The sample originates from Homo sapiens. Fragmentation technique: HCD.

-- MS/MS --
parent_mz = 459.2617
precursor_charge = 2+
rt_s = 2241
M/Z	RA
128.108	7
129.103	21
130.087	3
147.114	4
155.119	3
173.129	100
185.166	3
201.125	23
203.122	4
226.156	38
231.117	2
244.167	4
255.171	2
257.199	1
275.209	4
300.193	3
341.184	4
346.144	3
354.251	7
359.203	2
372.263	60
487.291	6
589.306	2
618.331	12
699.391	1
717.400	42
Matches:
* SIVMDPKK - confident
Modified residues: none | Chemical formula: C40H72N10O12S | Calculated monoisotopic mass: 916.5052 Da | Error: +4.0 ppm | Source protein: Protein disulfide-isomerase A4 (PDIA4, P13667) | Position in protein: 537-544 | Order not fixed by the main ion series: S1-I2
Labelled peaks: y1-H2O+ = 129.103; y1-NH3+ = 130.087; y1+ = 147.114; a2+ = 173.129; b2+ = 201.125; internal VM-CO = 203.122; internal PK = 226.156; internal VM = 231.117; y2-H2O+ = 257.199; y2+ = 275.209; b3+ = 300.193; internal DPK = 341.184; internal VMD = 346.144; y3-H2O+ = 354.251; y6++ = 359.203; y3+ = 372.263; y4+ = 487.291; y5+ = 618.331; y6-H2O+ = 699.391; y6+ = 717.400